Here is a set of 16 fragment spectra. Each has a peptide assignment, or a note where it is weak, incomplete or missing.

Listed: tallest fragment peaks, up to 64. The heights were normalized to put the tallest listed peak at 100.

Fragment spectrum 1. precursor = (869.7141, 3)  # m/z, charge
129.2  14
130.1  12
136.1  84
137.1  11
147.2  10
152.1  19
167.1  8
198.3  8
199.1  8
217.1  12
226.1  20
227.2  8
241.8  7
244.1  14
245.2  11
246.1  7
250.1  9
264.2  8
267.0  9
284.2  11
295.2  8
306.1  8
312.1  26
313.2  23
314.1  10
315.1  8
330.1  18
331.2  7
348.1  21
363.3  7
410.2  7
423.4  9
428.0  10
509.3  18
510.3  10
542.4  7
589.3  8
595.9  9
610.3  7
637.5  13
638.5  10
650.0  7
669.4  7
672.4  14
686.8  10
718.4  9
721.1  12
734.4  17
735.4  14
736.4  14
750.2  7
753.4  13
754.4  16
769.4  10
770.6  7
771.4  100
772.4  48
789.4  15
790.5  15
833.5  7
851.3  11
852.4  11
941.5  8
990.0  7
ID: DTLSNPQSPQPS[+79.9663]PYNS[+79.9663]PKPQHK [0.80]; else DTLSNPQSPQPS[+79.9663]PY[+79.9663]NSPKPQHK [0.10]
Taxon: Mus musculus; Observed mass: 2606.120 Da
Fragment annotation for the first candidate: 136.1 [imm. Y] | 312.1 [b3-H2O+] | 330.1 [b3+] | 509.3 [y4+] | 734.4 [y6+] | 129.2 [y1-H2O+] | 637.5 [y5+] | 217.1 [b2+] | 284.2 [y2+] | 147.2 [y1+] | 199.1 [b2-H2O+] | 941.5 [y16-H3PO4++] | 610.3 [b6-H2O+] | 990.0 [y17-H3PO4++]

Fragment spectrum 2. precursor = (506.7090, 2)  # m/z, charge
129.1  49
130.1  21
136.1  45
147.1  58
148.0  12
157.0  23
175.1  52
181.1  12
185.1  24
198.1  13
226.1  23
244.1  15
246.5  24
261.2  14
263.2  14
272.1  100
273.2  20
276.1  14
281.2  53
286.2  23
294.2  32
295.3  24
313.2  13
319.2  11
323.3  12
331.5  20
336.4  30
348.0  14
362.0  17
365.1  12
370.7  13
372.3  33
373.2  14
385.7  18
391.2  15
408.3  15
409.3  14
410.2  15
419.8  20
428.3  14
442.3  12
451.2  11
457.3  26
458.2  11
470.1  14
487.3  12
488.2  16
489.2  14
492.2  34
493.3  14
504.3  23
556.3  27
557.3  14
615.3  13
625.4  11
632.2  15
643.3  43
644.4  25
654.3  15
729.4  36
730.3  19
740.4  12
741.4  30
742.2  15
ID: SSPSGASS[+79.9663]PR [0.80]; else SSPSGAS[+79.9663]SPR [0.20]
Taxon: Mus musculus; Observed mass: 1011.403 Da
Fragment annotation for the first candidate: 272.1 [y2+ or b3+] | 147.1 [a2+] | 175.1 [y1+ or b2+] | 643.3 [y7-H3PO4+ or b8-H3PO4+] | 741.4 [y7+ or b8+] | 556.3 [y6-H3PO4+ or b7-H2O+] | 419.8 [y8++] | 654.3 [y6+] | 244.1 [a3+] | 428.3 [y4-H3PO4+] | 487.3 [b6+] | 740.4 [y8-H3PO4+ or b9-H3PO4+]

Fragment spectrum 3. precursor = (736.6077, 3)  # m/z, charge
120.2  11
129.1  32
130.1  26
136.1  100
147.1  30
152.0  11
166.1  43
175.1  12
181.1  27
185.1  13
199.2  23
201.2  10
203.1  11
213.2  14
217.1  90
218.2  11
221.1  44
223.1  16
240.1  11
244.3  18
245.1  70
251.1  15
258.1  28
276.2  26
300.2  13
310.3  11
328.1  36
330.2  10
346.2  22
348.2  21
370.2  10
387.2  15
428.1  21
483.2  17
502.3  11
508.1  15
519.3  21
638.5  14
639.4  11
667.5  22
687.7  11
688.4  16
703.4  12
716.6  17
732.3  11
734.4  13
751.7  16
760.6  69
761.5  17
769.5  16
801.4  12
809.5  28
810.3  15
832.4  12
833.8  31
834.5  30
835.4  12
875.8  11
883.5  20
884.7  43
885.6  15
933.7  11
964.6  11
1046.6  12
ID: DETFGEYRS[+79.9663]LES[+79.9663]DNEEK [0.75]; else DETFGEY[+79.9663]RSLES[+79.9663]DNEEK [0.15]; else DET[+79.9663]FGEYRSLES[+79.9663]DNEEK [0.05]
Taxon: Mus musculus; Observed mass: 2206.801 Da
Fragment annotation for the first candidate: 136.1 [imm. Y] | 217.1 [a2+] | 245.1 [b2+] | 328.1 [b3-H2O+] | 129.1 [y1-H2O+] | 147.1 [y1+] | 809.5 [y13-H3PO4++] | 276.2 [y2+] | 346.2 [b3+] | 519.3 [y4+] | 387.2 [y3-H2O+] | 832.4 [y7-H3PO4+] | 120.2 [imm. F] | 502.3 [y4-NH3+] | 203.1 [y3++]

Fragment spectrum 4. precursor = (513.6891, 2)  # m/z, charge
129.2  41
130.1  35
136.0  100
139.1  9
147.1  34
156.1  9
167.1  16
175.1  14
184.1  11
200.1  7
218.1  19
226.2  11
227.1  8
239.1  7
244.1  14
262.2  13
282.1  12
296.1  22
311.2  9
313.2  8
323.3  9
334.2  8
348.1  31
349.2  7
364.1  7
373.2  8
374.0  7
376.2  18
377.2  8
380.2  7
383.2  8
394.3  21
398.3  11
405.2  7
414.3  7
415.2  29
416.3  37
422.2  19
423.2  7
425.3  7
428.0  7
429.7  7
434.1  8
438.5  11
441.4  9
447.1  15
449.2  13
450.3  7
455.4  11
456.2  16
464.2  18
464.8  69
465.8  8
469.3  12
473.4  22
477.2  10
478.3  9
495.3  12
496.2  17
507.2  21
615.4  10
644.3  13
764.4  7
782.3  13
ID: GS[+79.9663]GTHMNDK [0.60]; else GSGT[+79.9663]HMNDK [0.35]
Taxon: Mus musculus; Observed mass: 1025.364 Da
Fragment annotation for the first candidate: 464.8 [parent-H3PO4++] | 129.2 [y1-H2O+] | 147.1 [y1+] | 507.2 [y4+] | 422.2 [b5-H3PO4+] | 376.2 [y3+] | 244.1 [y2-H2O+] | 262.2 [y2+] | 782.3 [b8-H3PO4+] | 644.3 [y5+] | 282.1 [b3+] | 184.1 [b3-H3PO4+] | 383.2 [b4+] | 373.2 [y6++] | 423.2 [b5-H3PO4+ 13C]

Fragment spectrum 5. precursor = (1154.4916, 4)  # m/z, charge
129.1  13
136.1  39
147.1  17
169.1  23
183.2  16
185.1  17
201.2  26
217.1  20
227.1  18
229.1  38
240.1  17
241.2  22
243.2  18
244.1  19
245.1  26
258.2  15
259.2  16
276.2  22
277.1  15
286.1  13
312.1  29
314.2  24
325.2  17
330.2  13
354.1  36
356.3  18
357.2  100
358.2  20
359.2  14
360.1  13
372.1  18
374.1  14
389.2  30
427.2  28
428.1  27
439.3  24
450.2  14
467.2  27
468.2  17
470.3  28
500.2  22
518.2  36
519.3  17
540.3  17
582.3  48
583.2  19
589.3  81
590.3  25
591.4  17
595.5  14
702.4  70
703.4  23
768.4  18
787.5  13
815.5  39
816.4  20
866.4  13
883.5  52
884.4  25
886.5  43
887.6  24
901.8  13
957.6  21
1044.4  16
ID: unidentified
Observed mass: 4613.937 Da

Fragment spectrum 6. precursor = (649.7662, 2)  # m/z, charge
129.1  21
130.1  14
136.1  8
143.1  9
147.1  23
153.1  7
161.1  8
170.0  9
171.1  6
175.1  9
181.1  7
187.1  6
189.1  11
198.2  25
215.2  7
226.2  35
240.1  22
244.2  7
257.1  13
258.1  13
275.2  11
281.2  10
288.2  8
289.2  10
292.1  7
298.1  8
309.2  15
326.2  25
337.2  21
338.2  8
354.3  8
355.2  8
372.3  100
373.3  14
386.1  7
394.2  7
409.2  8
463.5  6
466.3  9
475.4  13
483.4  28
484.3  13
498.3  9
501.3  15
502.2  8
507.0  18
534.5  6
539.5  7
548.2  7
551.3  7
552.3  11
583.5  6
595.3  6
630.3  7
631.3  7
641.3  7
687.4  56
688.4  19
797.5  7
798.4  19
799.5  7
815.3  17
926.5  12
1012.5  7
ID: STS[+79.9663]QQGEEPQK [0.90]; else ST[+79.9663]SQQGEEPQK [0.05]
Taxon: Mus musculus; Observed mass: 1297.518 Da
Fragment annotation for the first candidate: 372.3 [y3+] | 687.4 [y6+] | 147.1 [y1+] | 129.1 [y1-H2O+] | 798.4 [y7-NH3+ or b7+] | 688.4 [y6+ 13C] | 507.0 [y9-H3PO4++] | 815.3 [y7+] | 501.3 [y4+] | 373.3 [y3+ 13C] | 258.1 [b3-H3PO4+] | 257.1 [y2-H2O+] | 926.5 [b9-H3PO4+ or y8-NH3+] | 275.2 [y2+] | 189.1 [b2+] | 466.3 [b4-H2O+] | 355.2 [y3-NH3+] | 161.1 [a2+] | 354.3 [y3-H2O+] | 797.5 [y7-H2O+] | 386.1 [b4-H3PO4+] | 1012.5 [y9-H3PO4+] | 630.3 [y5+] | 595.3 [b5-NH3+]

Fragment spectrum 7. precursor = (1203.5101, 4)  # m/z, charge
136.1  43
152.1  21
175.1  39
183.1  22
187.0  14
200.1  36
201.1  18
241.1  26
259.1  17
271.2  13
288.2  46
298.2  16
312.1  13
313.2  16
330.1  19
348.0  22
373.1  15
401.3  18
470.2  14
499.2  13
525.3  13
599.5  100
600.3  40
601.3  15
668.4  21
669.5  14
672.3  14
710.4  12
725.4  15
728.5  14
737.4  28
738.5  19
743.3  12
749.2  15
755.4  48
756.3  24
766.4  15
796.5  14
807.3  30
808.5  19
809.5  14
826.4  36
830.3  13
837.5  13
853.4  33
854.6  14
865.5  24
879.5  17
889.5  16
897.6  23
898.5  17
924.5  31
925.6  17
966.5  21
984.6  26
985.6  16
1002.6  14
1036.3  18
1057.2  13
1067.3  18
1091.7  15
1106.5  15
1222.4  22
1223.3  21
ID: no peptide assigned
Observed mass: 4810.011 Da

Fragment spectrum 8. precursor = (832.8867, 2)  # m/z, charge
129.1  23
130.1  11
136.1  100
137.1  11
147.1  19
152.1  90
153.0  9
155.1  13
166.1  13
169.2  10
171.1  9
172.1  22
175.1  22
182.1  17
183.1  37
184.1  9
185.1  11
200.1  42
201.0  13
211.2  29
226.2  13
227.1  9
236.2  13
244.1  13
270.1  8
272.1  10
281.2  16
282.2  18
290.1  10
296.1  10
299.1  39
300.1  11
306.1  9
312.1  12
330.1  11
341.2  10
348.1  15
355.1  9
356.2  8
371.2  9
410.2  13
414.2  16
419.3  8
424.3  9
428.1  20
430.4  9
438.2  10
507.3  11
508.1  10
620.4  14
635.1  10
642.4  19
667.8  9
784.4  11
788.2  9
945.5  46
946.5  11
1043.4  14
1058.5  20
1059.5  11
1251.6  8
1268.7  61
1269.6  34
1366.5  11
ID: QAVPLIGS[+79.9663]QANSEDR [0.80]; else QAVPLIGSQANS[+79.9663]EDR [0.15]
Taxon: Mus musculus; Observed mass: 1663.759 Da
Fragment annotation for the first candidate: 1268.7 [y12-H3PO4+] | 945.5 [y9-H3PO4+] | 200.1 [b2+] | 299.1 [b3+] | 183.1 [b2-NH3+] | 175.1 [y1+] | 172.1 [a2+] | 1058.5 [y10-H3PO4+] | 282.2 [b3-NH3+] | 182.1 [b2-H2O+] | 281.2 [b3-H2O+] | 1043.4 [y9+] | 410.2 [y7++] | 946.5 [y9-H3PO4+ 13C] | 1366.5 [y12+] | 1059.5 [y10-H3PO4+ 13C] | 272.1 [y2-H2O+] | 290.1 [y2+] | 1251.6 [y11-H2O+] | 419.3 [y3+]

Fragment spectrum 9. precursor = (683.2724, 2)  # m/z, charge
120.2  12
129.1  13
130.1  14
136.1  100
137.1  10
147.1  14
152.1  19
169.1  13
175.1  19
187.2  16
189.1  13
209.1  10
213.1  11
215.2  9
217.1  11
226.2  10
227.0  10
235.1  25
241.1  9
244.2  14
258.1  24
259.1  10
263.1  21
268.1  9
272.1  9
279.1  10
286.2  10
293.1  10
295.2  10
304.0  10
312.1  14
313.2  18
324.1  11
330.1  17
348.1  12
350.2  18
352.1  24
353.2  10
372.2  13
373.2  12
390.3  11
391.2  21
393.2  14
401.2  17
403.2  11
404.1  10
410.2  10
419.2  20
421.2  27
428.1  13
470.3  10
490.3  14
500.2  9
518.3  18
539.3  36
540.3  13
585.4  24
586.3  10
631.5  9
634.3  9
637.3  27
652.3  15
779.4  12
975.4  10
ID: SFS[+79.9663]DVLPES[+79.9663]PK [0.85]; else S[+79.9663]FSDVLPES[+79.9663]PK [0.10]
Taxon: Mus musculus; Observed mass: 1364.530 Da
Fragment annotation for the first candidate: 539.3 [y5-H3PO4+] | 637.3 [y5+] | 235.1 [b2+] | 419.2 [b4-H3PO4+] | 518.3 [b5-H3PO4+] | 313.2 [y3-H3PO4+] | 652.3 [y6-H3PO4+] | 244.2 [y2+] | 147.1 [y1+] | 130.1 [y1-NH3+] | 129.1 [y1-H2O+] | 120.2 [imm. F] | 217.1 [b2-H2O+] | 304.0 [b3-H3PO4+] | 226.2 [y2-H2O+] | 634.3 [parent-H3PO4++]

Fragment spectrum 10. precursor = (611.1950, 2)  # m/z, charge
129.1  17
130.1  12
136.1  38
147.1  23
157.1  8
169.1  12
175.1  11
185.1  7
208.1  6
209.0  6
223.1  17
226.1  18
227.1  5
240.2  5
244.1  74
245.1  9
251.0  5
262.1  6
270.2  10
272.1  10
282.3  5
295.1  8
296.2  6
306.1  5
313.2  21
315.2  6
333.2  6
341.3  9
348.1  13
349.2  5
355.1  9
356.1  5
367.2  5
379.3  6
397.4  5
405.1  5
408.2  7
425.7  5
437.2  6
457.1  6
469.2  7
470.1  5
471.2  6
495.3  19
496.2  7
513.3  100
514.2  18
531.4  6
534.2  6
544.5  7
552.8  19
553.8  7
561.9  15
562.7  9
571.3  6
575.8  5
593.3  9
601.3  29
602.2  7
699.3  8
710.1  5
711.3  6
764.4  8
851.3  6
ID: no confident match
Observed mass: 1220.375 Da

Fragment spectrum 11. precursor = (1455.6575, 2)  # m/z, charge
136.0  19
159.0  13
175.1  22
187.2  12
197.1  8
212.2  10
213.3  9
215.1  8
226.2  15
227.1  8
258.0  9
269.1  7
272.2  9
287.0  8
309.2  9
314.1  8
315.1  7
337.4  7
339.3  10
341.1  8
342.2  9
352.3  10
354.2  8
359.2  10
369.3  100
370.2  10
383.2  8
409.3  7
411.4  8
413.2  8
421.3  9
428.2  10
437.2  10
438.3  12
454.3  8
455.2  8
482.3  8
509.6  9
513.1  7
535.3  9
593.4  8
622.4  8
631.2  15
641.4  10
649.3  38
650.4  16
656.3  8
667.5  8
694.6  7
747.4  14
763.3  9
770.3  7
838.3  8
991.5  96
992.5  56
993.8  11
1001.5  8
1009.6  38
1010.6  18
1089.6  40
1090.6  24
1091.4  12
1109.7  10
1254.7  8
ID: none found
Observed mass: 2909.300 Da

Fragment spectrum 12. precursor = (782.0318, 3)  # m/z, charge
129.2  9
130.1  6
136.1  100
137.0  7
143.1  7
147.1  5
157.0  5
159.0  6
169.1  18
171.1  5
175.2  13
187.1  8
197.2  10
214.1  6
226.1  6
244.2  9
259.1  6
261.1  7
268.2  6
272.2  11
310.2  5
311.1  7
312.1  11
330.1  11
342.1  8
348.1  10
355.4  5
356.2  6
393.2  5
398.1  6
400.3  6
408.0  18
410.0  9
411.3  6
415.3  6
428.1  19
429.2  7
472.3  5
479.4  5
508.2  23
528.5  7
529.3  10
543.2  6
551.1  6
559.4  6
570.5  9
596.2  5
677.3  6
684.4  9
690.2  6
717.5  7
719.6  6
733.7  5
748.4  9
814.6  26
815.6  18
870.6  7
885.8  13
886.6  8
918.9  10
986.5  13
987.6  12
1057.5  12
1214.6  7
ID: unidentified
Observed mass: 2343.074 Da

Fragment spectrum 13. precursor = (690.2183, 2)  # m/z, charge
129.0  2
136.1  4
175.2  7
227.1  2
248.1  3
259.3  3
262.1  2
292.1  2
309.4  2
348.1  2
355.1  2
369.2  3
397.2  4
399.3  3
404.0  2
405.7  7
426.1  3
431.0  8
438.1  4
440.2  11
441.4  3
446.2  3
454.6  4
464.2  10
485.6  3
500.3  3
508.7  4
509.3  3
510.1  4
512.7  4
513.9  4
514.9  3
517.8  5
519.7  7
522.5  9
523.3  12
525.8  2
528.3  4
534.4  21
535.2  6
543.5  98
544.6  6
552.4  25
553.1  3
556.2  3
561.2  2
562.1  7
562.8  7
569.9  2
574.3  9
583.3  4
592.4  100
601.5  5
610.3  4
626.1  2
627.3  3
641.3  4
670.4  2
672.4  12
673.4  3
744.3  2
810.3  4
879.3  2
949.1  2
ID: unidentified
Observed mass: 1378.422 Da

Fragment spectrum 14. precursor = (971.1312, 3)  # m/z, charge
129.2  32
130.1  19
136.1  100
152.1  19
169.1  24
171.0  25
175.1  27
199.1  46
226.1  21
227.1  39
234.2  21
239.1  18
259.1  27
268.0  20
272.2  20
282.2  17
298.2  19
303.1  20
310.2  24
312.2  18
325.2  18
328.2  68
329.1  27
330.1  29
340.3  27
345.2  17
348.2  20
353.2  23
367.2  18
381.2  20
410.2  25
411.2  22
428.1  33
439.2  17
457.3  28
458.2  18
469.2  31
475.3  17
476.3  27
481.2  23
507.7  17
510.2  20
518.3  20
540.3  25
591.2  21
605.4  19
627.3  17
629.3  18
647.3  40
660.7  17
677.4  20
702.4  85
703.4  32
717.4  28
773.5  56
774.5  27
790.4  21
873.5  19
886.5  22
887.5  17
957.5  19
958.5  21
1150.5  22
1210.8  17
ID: unassigned
Observed mass: 2910.372 Da

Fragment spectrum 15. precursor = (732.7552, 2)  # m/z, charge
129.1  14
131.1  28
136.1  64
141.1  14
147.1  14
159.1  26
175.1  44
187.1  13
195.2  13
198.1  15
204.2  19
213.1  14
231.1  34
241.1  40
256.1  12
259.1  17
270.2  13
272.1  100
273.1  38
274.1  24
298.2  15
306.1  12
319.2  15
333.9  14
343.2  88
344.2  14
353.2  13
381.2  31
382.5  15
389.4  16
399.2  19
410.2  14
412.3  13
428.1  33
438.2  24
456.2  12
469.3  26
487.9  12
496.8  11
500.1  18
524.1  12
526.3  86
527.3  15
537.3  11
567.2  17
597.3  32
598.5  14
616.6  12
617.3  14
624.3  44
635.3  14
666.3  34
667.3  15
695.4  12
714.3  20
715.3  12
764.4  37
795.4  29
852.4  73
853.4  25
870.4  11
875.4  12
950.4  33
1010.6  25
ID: EEGTGES[+79.9663]AGGS[+79.9663]PAR [0.90]; else EEGT[+79.9663]GESAGGS[+79.9663]PAR [0.05]
Taxon: Mus musculus; Observed mass: 1463.496 Da
Fragment annotation for the first candidate: 343.2 [y3+] | 526.3 [y6-H3PO4+ or y11-H3PO4++] | 624.3 [y6+] | 175.1 [y1+] | 241.1 [b2-H2O+] | 764.4 [y8-H3PO4+] | 231.1 [a2+] | 950.4 [y10-H3PO4+] | 597.3 [y7-H3PO4+] | 469.3 [y5-H3PO4+] | 399.2 [b4-H2O+] | 567.2 [y5+] | 259.1 [b2+] | 298.2 [b3-H2O+] | 598.5 [y7-H3PO4+ 13C] | 412.3 [y4-H3PO4+] | 456.2 [b5-H2O+] | 695.4 [y7+]

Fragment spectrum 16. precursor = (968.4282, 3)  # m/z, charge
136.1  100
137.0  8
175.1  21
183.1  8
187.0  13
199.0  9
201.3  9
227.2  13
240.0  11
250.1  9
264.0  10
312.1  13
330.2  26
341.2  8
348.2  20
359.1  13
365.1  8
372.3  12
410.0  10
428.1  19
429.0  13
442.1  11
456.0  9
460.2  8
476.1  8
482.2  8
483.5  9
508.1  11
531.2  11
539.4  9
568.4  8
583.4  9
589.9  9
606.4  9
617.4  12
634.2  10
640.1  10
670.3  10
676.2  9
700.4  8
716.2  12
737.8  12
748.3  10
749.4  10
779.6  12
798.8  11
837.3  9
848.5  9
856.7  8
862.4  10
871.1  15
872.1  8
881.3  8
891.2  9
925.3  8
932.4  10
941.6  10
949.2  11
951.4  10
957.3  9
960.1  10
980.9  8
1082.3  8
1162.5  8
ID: not identified
Observed mass: 2902.263 Da

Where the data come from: The origin of the sample is Mus musculus. Instrument for these spectra: Orbitrap Fusion Lumos. Fragment m/z values are accurate only to about 0.5.